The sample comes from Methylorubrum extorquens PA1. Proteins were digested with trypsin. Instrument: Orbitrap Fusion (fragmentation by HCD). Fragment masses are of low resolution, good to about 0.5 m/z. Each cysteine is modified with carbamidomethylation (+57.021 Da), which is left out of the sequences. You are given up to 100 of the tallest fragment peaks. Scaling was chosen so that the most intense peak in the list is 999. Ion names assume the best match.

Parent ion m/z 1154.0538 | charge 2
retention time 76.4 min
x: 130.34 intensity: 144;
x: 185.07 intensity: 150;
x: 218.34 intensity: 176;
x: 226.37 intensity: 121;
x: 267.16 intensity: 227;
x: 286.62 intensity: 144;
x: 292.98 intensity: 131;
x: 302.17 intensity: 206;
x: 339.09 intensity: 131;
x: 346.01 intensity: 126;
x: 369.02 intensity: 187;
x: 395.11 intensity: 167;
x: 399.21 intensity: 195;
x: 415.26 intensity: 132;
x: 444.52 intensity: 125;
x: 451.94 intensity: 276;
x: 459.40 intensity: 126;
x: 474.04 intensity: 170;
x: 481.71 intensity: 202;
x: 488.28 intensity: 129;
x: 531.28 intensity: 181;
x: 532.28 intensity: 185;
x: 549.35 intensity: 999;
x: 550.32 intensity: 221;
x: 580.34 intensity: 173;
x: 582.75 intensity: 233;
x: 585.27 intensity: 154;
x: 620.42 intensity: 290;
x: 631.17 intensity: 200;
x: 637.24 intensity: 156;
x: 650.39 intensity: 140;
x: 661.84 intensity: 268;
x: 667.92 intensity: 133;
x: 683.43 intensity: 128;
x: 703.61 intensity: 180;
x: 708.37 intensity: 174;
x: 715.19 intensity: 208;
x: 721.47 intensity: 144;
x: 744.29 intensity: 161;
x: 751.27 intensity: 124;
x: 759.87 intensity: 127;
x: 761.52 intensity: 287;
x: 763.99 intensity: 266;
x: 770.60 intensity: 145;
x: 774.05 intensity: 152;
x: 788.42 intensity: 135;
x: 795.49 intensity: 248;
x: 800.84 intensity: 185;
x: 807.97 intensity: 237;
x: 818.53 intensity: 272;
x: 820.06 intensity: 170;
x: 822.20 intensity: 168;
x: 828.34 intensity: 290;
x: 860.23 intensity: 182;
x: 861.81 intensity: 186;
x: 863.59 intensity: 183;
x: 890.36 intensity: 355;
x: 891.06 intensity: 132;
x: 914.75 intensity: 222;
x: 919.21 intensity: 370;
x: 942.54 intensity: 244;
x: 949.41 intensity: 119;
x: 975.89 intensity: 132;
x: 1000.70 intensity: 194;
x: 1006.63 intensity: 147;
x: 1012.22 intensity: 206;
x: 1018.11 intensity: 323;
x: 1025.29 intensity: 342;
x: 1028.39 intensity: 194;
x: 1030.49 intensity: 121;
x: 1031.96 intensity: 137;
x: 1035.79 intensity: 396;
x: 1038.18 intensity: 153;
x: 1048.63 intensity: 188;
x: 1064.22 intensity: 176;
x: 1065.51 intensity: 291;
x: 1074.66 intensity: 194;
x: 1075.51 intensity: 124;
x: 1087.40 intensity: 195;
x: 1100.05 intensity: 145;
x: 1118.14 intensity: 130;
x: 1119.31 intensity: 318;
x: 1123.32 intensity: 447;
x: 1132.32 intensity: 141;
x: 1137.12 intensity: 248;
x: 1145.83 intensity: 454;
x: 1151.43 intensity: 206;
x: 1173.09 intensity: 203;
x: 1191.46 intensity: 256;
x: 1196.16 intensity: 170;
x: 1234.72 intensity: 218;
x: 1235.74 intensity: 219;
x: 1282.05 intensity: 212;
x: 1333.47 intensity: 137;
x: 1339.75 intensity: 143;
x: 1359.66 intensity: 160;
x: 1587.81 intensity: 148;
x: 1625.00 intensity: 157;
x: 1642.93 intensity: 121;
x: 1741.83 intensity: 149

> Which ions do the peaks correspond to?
{"y5": 549.35, "y6": 620.42, "y7": 721.47, "y10": 1048.63, "y12": 1234.72, "y13^2": 683.43, "y16^2": 890.36, "b8": 795.49, "b9": 942.54, "y5 iso1": 550.32}

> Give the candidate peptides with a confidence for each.
SGDVLGHEFMGEVVETAPGFTK (98%)

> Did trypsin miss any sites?
None present.